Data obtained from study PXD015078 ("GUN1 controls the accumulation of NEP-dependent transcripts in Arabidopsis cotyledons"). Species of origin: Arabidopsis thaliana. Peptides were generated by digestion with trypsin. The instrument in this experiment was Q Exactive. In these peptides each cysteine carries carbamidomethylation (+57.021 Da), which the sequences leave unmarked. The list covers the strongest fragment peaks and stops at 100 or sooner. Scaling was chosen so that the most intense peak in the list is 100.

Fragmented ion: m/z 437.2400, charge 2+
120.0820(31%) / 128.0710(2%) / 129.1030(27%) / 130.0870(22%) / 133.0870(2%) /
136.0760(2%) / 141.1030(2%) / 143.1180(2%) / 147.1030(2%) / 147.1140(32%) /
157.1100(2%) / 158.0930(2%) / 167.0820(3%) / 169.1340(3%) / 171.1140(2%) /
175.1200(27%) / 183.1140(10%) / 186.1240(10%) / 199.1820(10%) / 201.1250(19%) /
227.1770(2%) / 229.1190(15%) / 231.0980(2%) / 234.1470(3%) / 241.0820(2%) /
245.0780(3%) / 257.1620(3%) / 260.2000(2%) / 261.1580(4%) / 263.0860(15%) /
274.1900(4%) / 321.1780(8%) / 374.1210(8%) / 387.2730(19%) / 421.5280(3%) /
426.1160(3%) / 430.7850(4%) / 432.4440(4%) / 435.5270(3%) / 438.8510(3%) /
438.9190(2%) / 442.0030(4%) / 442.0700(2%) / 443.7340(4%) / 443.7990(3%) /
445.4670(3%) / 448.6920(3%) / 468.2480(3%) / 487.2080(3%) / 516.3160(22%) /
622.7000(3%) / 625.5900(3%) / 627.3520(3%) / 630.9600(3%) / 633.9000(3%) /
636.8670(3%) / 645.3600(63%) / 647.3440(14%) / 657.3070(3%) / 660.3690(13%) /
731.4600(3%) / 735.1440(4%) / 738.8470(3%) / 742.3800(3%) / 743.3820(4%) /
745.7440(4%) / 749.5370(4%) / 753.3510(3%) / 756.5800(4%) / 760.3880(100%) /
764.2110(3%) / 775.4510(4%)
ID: IDEELVR, probability 0.99
Modified residues: none; Theoretical neutral mass: 872.4603 Da; Error: +5.8 ppm; Bonds covered: 6 of 6
Peak assignments:
| m/z | ion |
|---|---|
| 760.3880 | y6 |
| 645.3600 | y5 |
| 175.1200 | y1 |
| 516.3160 | y4 |
| 201.1250 | a2 |
| 387.2730 | y3 |
| 229.1190 | b2 |
| 374.1210 | internal DEE |
| 274.1900 | y2 |
| 245.0780 | internal DE |
| 627.3520 | y5-H2O |
| 742.3800 | y6-H2O |
| 257.1620 | y2-NH3 |
| 487.2080 | b4 |
| 158.0930 | y1-NH3 |
| 157.1100 | y1-H2O |